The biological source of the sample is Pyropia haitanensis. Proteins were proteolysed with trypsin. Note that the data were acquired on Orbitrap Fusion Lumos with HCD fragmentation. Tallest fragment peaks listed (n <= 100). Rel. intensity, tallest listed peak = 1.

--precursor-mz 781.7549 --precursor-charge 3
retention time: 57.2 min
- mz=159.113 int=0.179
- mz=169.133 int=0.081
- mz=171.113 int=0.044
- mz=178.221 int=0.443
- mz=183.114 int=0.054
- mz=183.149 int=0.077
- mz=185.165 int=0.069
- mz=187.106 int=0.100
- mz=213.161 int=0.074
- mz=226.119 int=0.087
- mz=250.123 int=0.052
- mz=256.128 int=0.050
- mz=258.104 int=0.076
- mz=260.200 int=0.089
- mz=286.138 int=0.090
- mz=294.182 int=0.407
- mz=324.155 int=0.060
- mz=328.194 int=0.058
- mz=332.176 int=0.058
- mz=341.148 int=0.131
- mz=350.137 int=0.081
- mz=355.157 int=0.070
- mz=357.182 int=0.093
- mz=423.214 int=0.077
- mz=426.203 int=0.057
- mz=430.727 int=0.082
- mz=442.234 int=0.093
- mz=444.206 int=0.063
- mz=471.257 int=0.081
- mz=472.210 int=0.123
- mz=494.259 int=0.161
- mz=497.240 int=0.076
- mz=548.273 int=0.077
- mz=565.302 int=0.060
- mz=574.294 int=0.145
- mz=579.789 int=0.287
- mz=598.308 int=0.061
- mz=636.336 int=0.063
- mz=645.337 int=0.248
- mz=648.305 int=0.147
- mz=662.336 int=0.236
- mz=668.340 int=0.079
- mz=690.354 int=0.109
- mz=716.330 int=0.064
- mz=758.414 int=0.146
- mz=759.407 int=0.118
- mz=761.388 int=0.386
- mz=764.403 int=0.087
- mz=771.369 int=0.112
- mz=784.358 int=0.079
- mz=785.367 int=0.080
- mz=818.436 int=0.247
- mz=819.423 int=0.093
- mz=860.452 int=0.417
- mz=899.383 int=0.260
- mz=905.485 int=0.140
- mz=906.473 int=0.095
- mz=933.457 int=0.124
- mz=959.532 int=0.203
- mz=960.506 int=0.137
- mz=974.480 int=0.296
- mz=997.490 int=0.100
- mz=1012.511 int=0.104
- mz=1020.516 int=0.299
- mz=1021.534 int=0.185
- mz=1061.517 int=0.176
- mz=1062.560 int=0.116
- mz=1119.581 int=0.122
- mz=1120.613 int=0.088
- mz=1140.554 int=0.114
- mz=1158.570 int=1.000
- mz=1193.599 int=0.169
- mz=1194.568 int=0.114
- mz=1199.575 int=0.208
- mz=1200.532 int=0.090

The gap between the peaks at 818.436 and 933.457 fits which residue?
The two peaks differ by 115.021; this matches aspartate (D), residue mass 115.027.

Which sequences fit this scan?
YGEVVAAAVVLLPGADGVTADDIK (prob. 99%)

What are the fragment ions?
y12 1158.57, b9 860.45, b8 761.39, y12 2+ 579.79, y8 818.44, y6 662.34, b10 959.53, y11 1061.52, internal PGAD 341.15, y9 933.46, y12-H2O 1140.55, b7 690.35, y2 260.20, internal PGA 226.12, b3 350.14, b5 548.27, internal PGADGV 497.24, y13 2+ 636.34